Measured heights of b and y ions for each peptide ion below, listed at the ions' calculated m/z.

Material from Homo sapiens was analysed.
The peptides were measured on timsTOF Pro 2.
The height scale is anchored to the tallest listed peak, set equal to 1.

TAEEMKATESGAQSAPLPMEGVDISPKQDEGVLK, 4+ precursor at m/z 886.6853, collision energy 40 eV
260.20 [0.34] y2
302.13 [0.59] b3
416.29 [0.73] y4
431.18 [0.27] b4
545.33 [0.46] y5
562.22 [0.55] b5
568.25 [1.00] b11^2
603.77 [0.31] b12^2
660.36 [0.48] y6
667.80 [0.10] b13^2
690.31 [0.48] b6
711.31 [0.59] b14^2
742.90 [0.12] y14^2
746.83 [0.52] b15^2
788.41 [0.12] y7
862.40 [0.21] b8
921.47 [0.71] y17^2
978.01 [0.26] y18^2
1013.56 [0.13] y9
1026.54 [0.85] y19^2
1062.06 [0.35] y20^2
1078.47 [0.44] b10
1100.59 [0.36] y10
1105.57 [0.22] y21^2
1135.49 [0.11] b11
1169.60 [0.25] y22^2
1206.53 [0.32] b12
1213.68 [0.10] y11
1328.71 [0.32] y12
1421.62 [0.13] b14
1484.80 [0.37] y14

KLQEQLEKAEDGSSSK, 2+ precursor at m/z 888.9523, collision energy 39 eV
465.23 [1.00] y5
740.43 [0.45] b6
780.34 [1.00] y8
869.47 [0.70] b7
908.43 [0.14] y9
1037.47 [0.40] y10
1150.56 [0.14] y11
1312.67 [0.14] b11
1543.76 [0.45] b14

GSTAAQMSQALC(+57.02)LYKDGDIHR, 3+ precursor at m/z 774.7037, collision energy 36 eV
246.11 [0.52] b3
299.16 [0.44] y5^2
312.18 [0.45] y2
317.15 [0.50] b4
388.18 [0.20] b5
425.26 [0.35] y3
502.25 [0.31] y8^2
516.24 [0.25] b6
540.29 [0.20] y4
597.31 [0.94] y5
638.81 [0.55] y10^2
647.28 [0.25] b7
695.35 [0.42] y11^2
712.34 [0.22] y6
730.87 [0.67] y12^2
734.31 [0.50] b8
794.90 [0.62] y13^2
838.41 [0.80] y14^2
840.43 [0.25] y7
903.93 [1.00] y15^2
967.96 [0.89] y16^2
1003.48 [0.51] y17^2
1003.50 [0.54] y8
1039.00 [0.67] y18^2
1089.53 [0.12] y19^2
1116.58 [0.10] y9
1206.52 [0.40] b12
1276.61 [0.22] y10
1389.69 [0.25] y11
1460.73 [0.09] y12
1588.79 [0.44] y13

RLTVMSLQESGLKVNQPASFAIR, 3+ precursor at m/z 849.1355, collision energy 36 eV
470.31 [0.13] b4
529.79 [1.00] b9^2
593.34 [0.49] y5
601.35 [0.35] b5
601.81 [0.30] b11^2
672.39 [0.54] y12^2
688.38 [0.39] b6
700.90 [0.40] y13^2
744.42 [0.39] y14^2
761.43 [0.25] y7
771.94 [0.12] b14^2
801.47 [0.13] b7
889.49 [0.12] y8
892.99 [0.31] b16^2
929.52 [0.31] b8
1003.53 [0.60] y9
1094.08 [0.49] b20^2
1102.60 [0.68] y10
1186.14 [0.93] b22^2
1315.70 [0.12] b12

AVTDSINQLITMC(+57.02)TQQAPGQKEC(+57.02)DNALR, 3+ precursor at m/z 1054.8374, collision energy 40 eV
387.19 [0.76] b4
474.22 [0.13] b5
503.24 [0.47] y8^2
587.30 [0.83] b6
588.31 [0.26] y5
644.31 [0.38] y11^2
679.83 [0.50] y12^2
701.35 [0.38] b7
743.86 [0.73] y13^2
807.89 [0.27] y14^2
829.41 [0.24] b8
858.41 [0.69] y15^2
938.43 [0.64] y16^2
942.49 [1.00] b9
1003.95 [0.67] y17^2
1054.47 [0.12] y18^2
1055.57 [0.23] b10
1111.01 [0.53] y19^2
1156.62 [0.29] b11
1167.55 [0.28] y20^2
1231.58 [0.59] y21^2
1288.60 [0.28] y22^2
1345.15 [0.14] y23^2
1345.61 [0.66] b24^2
1358.65 [0.27] y12
1388.66 [0.34] y24^2
1446.18 [0.13] y25^2
1496.70 [0.48] y26^2

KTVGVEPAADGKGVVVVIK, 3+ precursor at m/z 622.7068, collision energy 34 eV
260.20 [0.40] y2
329.22 [0.69] b3
359.27 [0.38] y3
386.24 [0.24] b4
485.31 [0.09] b5
542.84 [0.53] y11^2
557.40 [0.48] y5
605.82 [0.30] b13^2
614.35 [0.51] b6
626.88 [0.53] y13^2
655.36 [0.51] b14^2
656.47 [0.51] y6
713.49 [0.19] y7
769.45 [1.00] y16^2
782.44 [0.46] b8
803.96 [0.11] b17^2
818.99 [0.81] y17^2
841.59 [0.36] y8
853.48 [0.37] b9
860.50 [0.11] b18^2
898.61 [0.60] y9
968.50 [0.23] b10
1013.64 [0.36] y10
1252.76 [0.09] y13

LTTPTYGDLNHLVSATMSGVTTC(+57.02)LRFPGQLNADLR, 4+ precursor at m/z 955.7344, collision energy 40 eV
215.14 [0.26] b2
288.20 [0.05] y2
316.19 [0.05] b3
474.27 [0.33] y4
492.27 [0.21] y9^2
588.31 [0.25] y5
607.30 [0.39] b11^2
663.84 [0.24] b12^2
677.35 [0.20] b6
700.39 [0.10] y12^2
701.39 [0.20] y6
713.37 [0.06] b13^2
780.41 [0.11] y13^2
881.46 [1.00] y15^2
886.47 [0.06] y8
930.99 [0.30] y16^2
951.97 [0.45] b18^2
959.50 [0.37] y17^2
1003.02 [0.11] y18^2
1030.01 [0.21] b20^2
1068.54 [0.15] y19^2
1119.06 [0.22] y20^2
1154.58 [0.26] y21^2
1198.10 [0.44] y22^2
1247.63 [0.26] y23^2
1304.17 [0.05] y24^2

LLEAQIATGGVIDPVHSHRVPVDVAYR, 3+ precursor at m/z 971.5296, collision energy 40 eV
356.22 [0.56] b3
427.26 [0.40] b4
508.29 [0.37] y4
555.31 [0.51] b5
668.40 [0.47] b6
739.43 [0.77] b7
816.44 [0.30] y14^2
840.48 [0.44] b8
930.50 [0.77] y16^2
1008.54 [0.16] y18^2
1037.05 [1.00] y19^2
1087.58 [0.55] y20^2
1123.10 [0.74] y21^2
1179.64 [0.55] y22^2
1243.67 [0.15] y23^2
1279.19 [0.53] y24^2
1281.70 [0.14] b13

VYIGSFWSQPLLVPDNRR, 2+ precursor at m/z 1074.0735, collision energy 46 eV
445.26 [0.31] y3
560.29 [1.00] y4
657.34 [0.41] y5
940.46 [0.31] b8
1068.51 [0.31] b9
1490.80 [0.31] b13

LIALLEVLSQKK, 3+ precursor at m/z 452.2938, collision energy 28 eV
411.30 [0.49] b4
490.30 [0.36] y4
603.38 [0.55] y5
702.45 [1.00] y6
831.49 [0.33] y7
944.58 [0.14] y8

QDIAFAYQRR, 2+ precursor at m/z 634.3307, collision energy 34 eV
244.09 [0.83] b2
357.18 [0.42] b3
428.21 [0.48] b4
575.28 [0.56] b5
622.34 [0.48] y4
693.38 [0.56] y5
840.45 [1.00] y6
911.48 [0.27] y7
1093.54 [0.42] b9